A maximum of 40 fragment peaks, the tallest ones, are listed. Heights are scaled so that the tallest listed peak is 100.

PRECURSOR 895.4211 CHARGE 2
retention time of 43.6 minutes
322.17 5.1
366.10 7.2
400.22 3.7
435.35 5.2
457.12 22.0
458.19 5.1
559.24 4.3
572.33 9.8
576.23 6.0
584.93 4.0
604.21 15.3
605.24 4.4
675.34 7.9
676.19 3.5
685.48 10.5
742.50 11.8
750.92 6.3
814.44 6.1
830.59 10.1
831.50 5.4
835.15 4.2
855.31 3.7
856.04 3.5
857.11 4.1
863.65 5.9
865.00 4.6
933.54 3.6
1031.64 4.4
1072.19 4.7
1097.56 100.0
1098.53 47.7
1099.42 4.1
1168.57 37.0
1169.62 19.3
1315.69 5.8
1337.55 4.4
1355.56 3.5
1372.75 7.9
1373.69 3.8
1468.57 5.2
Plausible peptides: {"EC[+57.0215]QGFAPDAELHIFR": 0.99}
PTMs: carbamidomethylation on C2; Formula: C79H116N22O24S; Mass error: +1.3 ppm; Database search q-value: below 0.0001; Protein's organism: Homo sapiens; Stretches of unproven order: E1-C2, P7-A9, F14-R15
Labelled peaks: y_2 (322.17); y_3 (435.35); y_4 (572.33); y_5 (685.48); y_6 (814.44); y_9 (1097.56); y_10 (1168.57); y_10^2+ (584.93); y_11 (1315.69); y_12 (1372.75); y_13^2+ (750.92); b_12 (1355.56); b_13 (1468.57); b_3-H2O (400.22); b_4-H2O (457.12); b_5-H2O (604.21); b_6-H2O (675.34); b_12-H2O (1337.55); y_9 13C (1098.53); y_10 13C (1169.62); y_12 13C (1373.69)

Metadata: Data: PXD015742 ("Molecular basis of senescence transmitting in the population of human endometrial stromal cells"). The sample originates from Homo sapiens. Conditions of this sample: strain: endometrial stromal cells from menstrual blood; material: conditioned medium (secretome); treatment: untreated (young control); medium: serum-free DMEM/F12, 16 h conditioning. The peptides come from proteins digested with trypsin. The mass spectrometer used for acquisition was LTQ Orbitrap Velos. The fragment scans are low resolution (about ±0.5 m/z).